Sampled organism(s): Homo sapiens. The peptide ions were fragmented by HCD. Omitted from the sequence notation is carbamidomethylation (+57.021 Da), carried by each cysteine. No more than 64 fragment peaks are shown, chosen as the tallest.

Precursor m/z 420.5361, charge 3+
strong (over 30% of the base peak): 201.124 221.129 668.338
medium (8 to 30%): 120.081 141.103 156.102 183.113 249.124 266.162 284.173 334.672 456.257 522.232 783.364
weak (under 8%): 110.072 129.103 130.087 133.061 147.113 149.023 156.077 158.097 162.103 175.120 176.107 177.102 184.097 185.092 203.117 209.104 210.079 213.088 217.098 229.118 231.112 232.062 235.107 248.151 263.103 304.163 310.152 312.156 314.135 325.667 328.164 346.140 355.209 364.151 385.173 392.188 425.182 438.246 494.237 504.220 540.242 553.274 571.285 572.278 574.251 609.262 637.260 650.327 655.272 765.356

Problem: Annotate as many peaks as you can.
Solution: 110.07 = imm. H, 120.08 = imm. F, 129.10 = y1-H2O, 130.09 = y1-NH3, 147.11 = y1, 185.09 = internal DP-CO, 201.12 = a2, 209.10 = internal AH, 213.09 = internal DP, 221.13 = internal TF-CO, 229.12 = b2, 231.11 = internal TF-H2O, 235.11 = internal FD-CO, 249.12 = internal TF, 263.10 = internal FD, 266.16 = y2-H2O, 284.17 = y2, 310.15 = internal TAH, 312.16 = b3-H2O, 314.14 = internal PDT, 325.67 = y6-H2O^2, 334.67 = y6^2, 346.14 = internal TFD-H2O, 355.21 = y3, 364.15 = internal TFD, 385.17 = internal PDTA, 392.19 = y7^2, 425.18 = internal DTAH, 438.25 = y4-H2O, 456.26 = y4, 522.23 = internal PDTAH, 553.27 = y5-H2O, 571.29 = y5, 574.25 = b5-H2O, 650.33 = y6-H2O, 668.34 = y6, 765.36 = y7-H2O, 783.36 = y7

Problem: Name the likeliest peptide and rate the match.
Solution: DITFDPDTAHK
Est. probability: 99%